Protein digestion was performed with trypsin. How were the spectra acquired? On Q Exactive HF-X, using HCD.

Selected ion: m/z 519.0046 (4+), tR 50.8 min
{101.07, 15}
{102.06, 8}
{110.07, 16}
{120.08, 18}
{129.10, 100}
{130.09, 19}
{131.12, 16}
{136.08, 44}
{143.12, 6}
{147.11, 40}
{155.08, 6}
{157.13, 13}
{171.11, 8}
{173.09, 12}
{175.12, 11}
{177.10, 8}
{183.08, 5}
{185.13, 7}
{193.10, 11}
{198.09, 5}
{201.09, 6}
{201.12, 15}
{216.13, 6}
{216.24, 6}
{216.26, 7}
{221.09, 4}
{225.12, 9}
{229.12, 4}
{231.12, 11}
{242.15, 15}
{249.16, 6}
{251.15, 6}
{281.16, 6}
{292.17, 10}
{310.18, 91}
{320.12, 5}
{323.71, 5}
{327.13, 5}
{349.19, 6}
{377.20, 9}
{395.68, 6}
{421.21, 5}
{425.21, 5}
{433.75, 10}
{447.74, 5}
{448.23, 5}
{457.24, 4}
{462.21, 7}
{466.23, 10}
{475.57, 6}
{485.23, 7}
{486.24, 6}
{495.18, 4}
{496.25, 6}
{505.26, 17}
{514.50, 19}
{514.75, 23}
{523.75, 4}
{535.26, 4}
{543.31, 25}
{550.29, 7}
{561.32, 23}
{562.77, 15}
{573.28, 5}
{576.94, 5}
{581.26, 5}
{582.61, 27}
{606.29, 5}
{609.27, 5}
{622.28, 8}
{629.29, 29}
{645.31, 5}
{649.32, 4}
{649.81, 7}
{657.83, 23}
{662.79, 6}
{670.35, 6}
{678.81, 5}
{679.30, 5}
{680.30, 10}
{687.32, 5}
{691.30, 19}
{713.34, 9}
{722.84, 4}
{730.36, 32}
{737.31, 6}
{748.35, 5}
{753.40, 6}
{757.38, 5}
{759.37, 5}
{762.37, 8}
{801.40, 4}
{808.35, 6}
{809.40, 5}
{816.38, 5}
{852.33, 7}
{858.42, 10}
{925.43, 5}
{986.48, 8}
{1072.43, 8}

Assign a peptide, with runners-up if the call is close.
1. EAIKHIGYDDSSKGFDYK | 99%

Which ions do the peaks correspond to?
147.11 = y1; 310.18 = y2; 425.21 = y3; 629.29 = y5; 757.38 = y6; 466.23 = y8^2; 523.75 = y9^2; 581.26 = y10^2; 662.79 = y11^2; 691.30 = y12^2; 816.38 = y14^2; 201.09 = b2; 129.10 = y1-H2O; 130.09 = y1-NH3; 292.17 = y2-H2O; 183.08 = b2-H2O; 561.32 = b5-H2O; 281.16 = b5-H2O^2; 447.74 = b8-H2O^2; 505.26 = b9-H2O^2; 562.77 = b10-H2O^2; 606.29 = b11-H2O^2; 649.81 = b12-H2O^2; 102.06 = a1; 173.09 = a2; 514.50 = precursor-H2O^4; 514.75 = precursor-NH3^4; 143.12 = internal IG-CO; 157.13 = internal AI-CO; 171.11 = internal IG; 185.13 = internal AI; 193.10 = internal GY-CO; 216.13 = internal SK; 221.09 = internal GY; 251.15 = internal HI; 320.12 = internal GFD; 110.07 = Imm-H; 120.08 = Imm-F; 136.08 = Imm-Y
Probable second peptide in the scan: LQGSALQQPFHSSR, charge 3, m/z 519.27; its peaks: 175.12 = y1; 242.15 = b2; 457.24 = b5; 486.24 = y4; 730.36 = y6; 858.42 = y7; 986.48 = y8